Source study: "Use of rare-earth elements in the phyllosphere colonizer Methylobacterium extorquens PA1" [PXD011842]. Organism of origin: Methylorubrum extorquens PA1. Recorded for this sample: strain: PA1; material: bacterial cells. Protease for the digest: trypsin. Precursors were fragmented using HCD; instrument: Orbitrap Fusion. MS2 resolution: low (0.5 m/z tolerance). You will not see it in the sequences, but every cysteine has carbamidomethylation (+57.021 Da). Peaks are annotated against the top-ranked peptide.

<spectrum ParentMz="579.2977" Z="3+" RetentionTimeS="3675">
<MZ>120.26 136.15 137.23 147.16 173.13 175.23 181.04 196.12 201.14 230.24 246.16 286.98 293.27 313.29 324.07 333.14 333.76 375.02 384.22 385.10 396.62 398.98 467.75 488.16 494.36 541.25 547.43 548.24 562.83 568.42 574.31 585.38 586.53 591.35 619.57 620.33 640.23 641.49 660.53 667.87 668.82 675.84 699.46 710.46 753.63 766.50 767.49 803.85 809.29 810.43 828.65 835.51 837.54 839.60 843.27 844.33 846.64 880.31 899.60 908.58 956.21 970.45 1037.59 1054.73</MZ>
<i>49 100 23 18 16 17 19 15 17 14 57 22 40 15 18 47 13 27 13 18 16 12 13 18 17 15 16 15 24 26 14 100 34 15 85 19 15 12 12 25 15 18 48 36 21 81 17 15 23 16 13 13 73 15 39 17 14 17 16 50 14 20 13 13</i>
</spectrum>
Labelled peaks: imm(F) = 120.26, imm(Y) = 136.15, y1 = 175.23, y5²⁺ = 293.27, y5-NH3 = 568.42, y5 = 585.38, y5+i = 586.53, y6 = 699.46, b6 = 766.50, b6+i = 767.49, y7 = 828.65, b7 = 837.54, y8 = 899.60, b8 = 908.58, y9 = 970.45, b9 = 1037.59
Best match: RIDYAFAAENPLAER
Probability: 99%
Mods: none
Molecular formula: C77H118N22O24
Calculated mass: 1734.8689 Da
Precursor mass error: +1.3 ppm
Explained intensity: 41%
Cleavages seen: 6 of 14
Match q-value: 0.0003
Species: Methylorubrum extorquens
Precursor neutral mass: 1734.871 Da